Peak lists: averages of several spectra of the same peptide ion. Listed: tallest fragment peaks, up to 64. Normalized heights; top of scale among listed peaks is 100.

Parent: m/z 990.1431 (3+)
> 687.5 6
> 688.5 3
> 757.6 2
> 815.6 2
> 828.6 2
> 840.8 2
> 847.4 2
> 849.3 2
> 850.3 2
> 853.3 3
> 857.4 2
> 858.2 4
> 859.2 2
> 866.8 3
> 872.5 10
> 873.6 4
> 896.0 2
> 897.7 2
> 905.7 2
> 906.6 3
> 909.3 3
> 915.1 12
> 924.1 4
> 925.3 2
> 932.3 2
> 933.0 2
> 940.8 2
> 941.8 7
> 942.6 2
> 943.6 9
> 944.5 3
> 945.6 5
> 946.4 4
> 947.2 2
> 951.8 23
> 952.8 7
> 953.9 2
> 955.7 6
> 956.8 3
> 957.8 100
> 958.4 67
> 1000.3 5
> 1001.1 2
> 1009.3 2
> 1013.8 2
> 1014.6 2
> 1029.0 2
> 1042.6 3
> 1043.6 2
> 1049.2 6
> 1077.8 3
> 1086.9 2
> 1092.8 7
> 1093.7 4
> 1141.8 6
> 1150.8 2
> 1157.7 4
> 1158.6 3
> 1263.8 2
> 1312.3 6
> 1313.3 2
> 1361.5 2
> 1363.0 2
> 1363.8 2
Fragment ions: 687.5 y6, 872.5 y8 +GK, 943.6 y9 +A, 1042.6 y10 +V, 1157.7 y11 +D, 828.6 b7, 857.4 b15-H3PO4 2+, 1312.3 b24-H3PO4 2+, 915.1 b16-H3PO4 2+ or y17-NH3 2+, 957.8 prec-H3PO4 3+, 688.5 y6 M+1, 873.6 y8 M+1, 944.5 y9 M+1, 1043.6 y10 M+1, 1158.6 y11 M+1
Proposed peptide: ANEQKKES[Phospho]KEEETSIDVAGKPNEVTK
Certainty: moderate, 65%
Other possibilities: ANEQKKESKEEET[Phospho]SIDVAGKPNEVTK (very low, 20%); ANEQKKESKEEETS[Phospho]IDVAGKPNEVTK (very low, 15%)
Positional isomers that this scan does not fully resolve.

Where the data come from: The sample under study is from Plasmodium falciparum. Fragmentation = CID. The fragment scans are low resolution (about ±0.5 m/z).